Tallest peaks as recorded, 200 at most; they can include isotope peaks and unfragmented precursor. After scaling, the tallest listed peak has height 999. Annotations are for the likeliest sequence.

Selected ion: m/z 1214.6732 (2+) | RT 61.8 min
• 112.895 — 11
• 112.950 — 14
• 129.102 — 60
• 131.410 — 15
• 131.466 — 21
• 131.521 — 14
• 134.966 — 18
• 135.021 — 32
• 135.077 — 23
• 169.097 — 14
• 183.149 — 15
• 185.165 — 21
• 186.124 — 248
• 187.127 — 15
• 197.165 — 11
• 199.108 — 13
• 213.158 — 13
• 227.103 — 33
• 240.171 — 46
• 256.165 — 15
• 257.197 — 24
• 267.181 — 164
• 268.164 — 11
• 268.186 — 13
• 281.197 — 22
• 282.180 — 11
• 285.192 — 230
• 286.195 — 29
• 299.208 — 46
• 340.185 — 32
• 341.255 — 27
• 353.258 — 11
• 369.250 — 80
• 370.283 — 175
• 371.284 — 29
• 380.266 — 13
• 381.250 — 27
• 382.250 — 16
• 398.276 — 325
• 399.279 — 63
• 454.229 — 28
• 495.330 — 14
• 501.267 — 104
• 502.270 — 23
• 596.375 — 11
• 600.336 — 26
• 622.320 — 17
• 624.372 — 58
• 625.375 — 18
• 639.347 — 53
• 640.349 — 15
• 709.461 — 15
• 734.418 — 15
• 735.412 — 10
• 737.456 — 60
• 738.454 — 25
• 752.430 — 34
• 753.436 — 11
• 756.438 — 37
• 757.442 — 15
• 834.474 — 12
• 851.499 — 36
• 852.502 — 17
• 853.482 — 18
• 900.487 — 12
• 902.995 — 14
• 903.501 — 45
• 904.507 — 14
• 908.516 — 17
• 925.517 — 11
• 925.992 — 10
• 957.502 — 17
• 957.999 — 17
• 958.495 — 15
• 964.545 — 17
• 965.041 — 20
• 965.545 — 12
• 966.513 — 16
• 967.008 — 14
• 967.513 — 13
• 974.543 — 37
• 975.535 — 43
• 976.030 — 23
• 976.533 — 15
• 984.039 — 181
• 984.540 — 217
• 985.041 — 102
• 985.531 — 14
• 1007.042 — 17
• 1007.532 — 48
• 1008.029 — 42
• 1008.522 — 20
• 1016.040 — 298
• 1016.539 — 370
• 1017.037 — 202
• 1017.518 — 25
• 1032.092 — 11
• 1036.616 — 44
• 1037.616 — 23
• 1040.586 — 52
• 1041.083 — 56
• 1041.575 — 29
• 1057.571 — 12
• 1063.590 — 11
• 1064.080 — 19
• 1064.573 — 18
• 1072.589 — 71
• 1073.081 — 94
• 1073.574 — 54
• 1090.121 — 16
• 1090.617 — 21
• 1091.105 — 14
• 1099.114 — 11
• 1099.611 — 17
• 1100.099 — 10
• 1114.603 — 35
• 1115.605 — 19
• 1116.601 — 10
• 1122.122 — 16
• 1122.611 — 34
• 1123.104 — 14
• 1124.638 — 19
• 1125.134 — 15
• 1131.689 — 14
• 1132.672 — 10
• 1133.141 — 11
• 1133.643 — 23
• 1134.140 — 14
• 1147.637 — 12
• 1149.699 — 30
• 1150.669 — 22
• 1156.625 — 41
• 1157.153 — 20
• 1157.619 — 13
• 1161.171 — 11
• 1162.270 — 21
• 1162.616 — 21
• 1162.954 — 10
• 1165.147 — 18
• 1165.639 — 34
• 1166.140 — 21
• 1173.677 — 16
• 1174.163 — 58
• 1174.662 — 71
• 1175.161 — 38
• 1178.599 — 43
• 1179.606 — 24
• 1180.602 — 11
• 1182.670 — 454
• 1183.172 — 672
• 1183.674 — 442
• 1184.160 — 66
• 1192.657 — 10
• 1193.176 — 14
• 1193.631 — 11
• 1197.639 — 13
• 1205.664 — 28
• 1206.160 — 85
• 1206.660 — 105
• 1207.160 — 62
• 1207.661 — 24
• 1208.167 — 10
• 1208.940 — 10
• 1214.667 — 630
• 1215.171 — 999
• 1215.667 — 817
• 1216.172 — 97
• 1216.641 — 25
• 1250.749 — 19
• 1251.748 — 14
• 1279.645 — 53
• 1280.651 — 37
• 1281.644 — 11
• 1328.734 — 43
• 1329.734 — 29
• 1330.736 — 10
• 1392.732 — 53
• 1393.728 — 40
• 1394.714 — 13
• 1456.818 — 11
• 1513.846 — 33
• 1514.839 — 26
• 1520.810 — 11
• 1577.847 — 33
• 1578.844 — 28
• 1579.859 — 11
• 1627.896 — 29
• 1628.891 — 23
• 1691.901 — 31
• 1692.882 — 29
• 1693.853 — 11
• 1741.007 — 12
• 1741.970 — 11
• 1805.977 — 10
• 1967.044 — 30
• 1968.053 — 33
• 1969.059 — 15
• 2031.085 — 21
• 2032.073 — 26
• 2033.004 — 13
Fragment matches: 501.267 y5, 600.336 y6, 756.438 y7, 903.501 y8, 974.543 y9, 1178.599 y11, 1279.645 y12, 1392.732 y13, 1577.847 y15, 1691.901 y16, 902.995 y17²⁺, 2031.085 y19, 1016.040 y19²⁺, 1072.589 y20²⁺, 1122.122 y21²⁺, 186.124 b2, 285.192 b3, 398.276 b4, 495.330 b5, 624.372 b6, 737.456 b7, 851.499 b8, 908.516 b9, 1036.616 b10, 1149.699 b11, 1250.749 b12, 964.545 b18²⁺, 1063.590 b20²⁺, 1099.114 b21²⁺, 1114.603 y11-CH4SO, 1328.734 y13-CH4SO, 1513.846 y15-CH4SO, 1627.896 y16-CH4SO, 984.039 y19-CH4SO²⁺, 1007.042 y19-H2O²⁺, 1007.532 y19-NH3²⁺, 1040.586 y20-CH4SO²⁺, 1090.121 y21-CH4SO²⁺, 169.097 b2-NH3, 267.181 b3-H2O, 268.164 b3-NH3, 380.266 b4-H2O, 381.250 b4-NH3, 834.474 b8-NH3, 1131.689 b11-H2O, 1132.672 b11-NH3, 257.197 a3, 370.283 a4, 596.375 a6, 709.461 a7, 1182.670 p-CH4SO²⁺, 1205.664 p-H2O²⁺, 1206.160 p-NH3²⁺, 1214.667 p²⁺, 185.165 int VI-CO, 199.108 int PT, 213.158 int VI, 227.103 int PE, 299.208 int GKL, 340.185 int IPE, 341.255 int KVI, 454.229 int PELN, 639.347 int PELNGK, 187.127 b2+i, 268.186 b3-H2O+i, 286.195 b3+i, 371.284 a4+i, 399.279 b4+i, 502.270 y5+i, 625.375 b6+i, 640.349 int PELNGK+i, 738.454 b7+i, 757.442 y7+i, 852.502 b8+i, 904.507 y8+i, 965.041 b18²⁺+i, 965.545 b18²⁺+2i, 984.540 y19-CH4SO²⁺+i, 985.041 y19-CH4SO²⁺+2i, 1008.029 y19-NH3²⁺+i, 1008.522 y19-NH3²⁺+2i, 1016.539 y19²⁺+i, 1017.037 y19²⁺+2i, 1037.616 b10+i, 1041.083 y20-CH4SO²⁺+i, 1090.617 y21-CH4SO²⁺+i, 1099.611 b21²⁺+i, 1115.605 y11-CH4SO+i, 1116.601 y11-CH4SO+2i, 1179.606 y11+i, 1180.602 y11+2i, 1183.172 p-CH4SO²⁺+i, 1183.674 p-CH4SO²⁺+2i, 1206.660 p-NH3²⁺+i, 1207.160 p-NH3²⁺+2i, 1207.661 p-NH3²⁺+3i, 1215.171 p²⁺+i, 1215.667 p²⁺+2i, 1216.172 p²⁺+3i, 1251.748 b12+i, 1280.651 y12+i, 1281.644 y12+2i, 1329.734 y13-CH4SO+i, 1330.736 y13-CH4SO+2i, 1393.728 y13+i, 1514.839 y15-CH4SO+i, 1578.844 y15+i, 1579.859 y15+2i, 1628.891 y16-CH4SO+i, 2032.073 y19+i
Putative peptide: GKVIPELNGKLTGM(+15.99)AFRVPTANV - 0.99
Modifications: oxidation on M14
Calculated monoisotopic mass: 2427.3308 Da
Precursor mass error: +0.4 ppm
Intensity explained: 83%
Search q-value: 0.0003
Organism: Homo sapiens
Measured neutral mass: 2427.332 Da

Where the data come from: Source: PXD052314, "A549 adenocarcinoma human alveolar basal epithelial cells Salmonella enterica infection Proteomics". Species in the dataset: Escherichia coli and Homo sapiens. A549 cells infected with Salmonella enterica; MAPP proteasome-peptide isolation, proteasome pull-down and whole-cell extract; trypsin digestion for shotgun; label-free LC-MS/MS on Orbitrap Exploris 480. Recorded for this sample: strain: A549; material: cells. Digestion: none; peptides measured without protease treatment. Data were collected with HCD fragmentation on Orbitrap Exploris 480.